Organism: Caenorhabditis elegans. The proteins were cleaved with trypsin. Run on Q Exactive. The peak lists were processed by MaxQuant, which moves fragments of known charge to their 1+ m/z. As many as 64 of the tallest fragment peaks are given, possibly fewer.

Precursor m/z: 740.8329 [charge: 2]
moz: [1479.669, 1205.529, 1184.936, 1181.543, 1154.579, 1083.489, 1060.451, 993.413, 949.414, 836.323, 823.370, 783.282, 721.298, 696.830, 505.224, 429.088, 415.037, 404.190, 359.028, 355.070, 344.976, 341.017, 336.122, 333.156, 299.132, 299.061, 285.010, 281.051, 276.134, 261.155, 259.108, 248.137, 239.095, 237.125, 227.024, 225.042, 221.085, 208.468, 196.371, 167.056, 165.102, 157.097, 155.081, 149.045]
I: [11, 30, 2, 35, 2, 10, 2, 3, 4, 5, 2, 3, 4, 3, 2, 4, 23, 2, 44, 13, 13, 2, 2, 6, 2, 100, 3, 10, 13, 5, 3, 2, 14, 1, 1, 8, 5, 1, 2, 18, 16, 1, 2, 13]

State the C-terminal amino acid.
K, lysine.

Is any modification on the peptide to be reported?
None to report.

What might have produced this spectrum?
{"FQGAQLDSEDENK": "99%"}

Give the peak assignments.
1205.529 (y11), 276.134 (b2), 333.156 (b3), 261.155 (y2), 836.323 (y7), 721.298 (y6), 949.414 (y8), 259.108 (b2-17), 1060.451 (y9-17), 248.137 (a2), 505.224 (y4), 404.190 (b4)

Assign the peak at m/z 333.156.
The peak at m/z 333.156 is assigned to b3, which represents the first 3 residues (FQG), charge 1+.

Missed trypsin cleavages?
Missed sites: 0.